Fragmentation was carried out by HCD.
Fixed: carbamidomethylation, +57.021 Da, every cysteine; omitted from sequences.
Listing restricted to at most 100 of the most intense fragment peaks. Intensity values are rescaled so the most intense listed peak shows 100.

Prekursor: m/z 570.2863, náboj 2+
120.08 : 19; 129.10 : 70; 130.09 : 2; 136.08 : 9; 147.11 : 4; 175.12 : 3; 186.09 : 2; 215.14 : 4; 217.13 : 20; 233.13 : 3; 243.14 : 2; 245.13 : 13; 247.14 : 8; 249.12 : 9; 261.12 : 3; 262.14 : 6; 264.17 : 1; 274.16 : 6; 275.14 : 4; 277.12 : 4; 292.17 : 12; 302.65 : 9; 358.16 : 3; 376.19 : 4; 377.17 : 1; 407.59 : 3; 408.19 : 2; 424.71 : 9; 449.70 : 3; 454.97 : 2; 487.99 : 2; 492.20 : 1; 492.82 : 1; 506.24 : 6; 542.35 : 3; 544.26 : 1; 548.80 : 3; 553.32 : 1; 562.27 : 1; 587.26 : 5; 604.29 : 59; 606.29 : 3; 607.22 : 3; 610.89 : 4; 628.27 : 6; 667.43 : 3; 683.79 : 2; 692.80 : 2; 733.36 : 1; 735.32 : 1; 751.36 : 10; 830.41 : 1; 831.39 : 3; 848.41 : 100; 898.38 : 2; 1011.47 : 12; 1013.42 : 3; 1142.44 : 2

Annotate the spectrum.
175.12 y1 | 604.29 y5 | 302.65 y5²⁺ | 751.36 y6 | 376.19 y6²⁺ | 848.41 y7 | 424.71 y7²⁺ | 1011.47 y8 | 506.24 y8²⁺ | 292.17 b2 | 587.26 y5-NH3 | 831.39 y7-NH3 | 274.16 b2-H2O | 275.14 b2-NH3 | 264.17 a2 | 217.13 internal-PF-CO | 233.13 internal-YP-CO | 245.13 internal-PF | 261.12 internal-YP | 408.19 internal-YPF | 120.08 imm F | 136.08 imm Y

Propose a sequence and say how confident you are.
KYPFPMSNR, probability 99%

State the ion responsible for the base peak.
At m/z 848.41: y7, corresponding to the last 7 residues (PFPMSNR), charge 1+.

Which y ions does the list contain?
y1, y5, y6, y7 and y8.

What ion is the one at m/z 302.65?
mz=302.65; ion=y5²⁺; description=the last 5 residues (PMSNR), charge 2+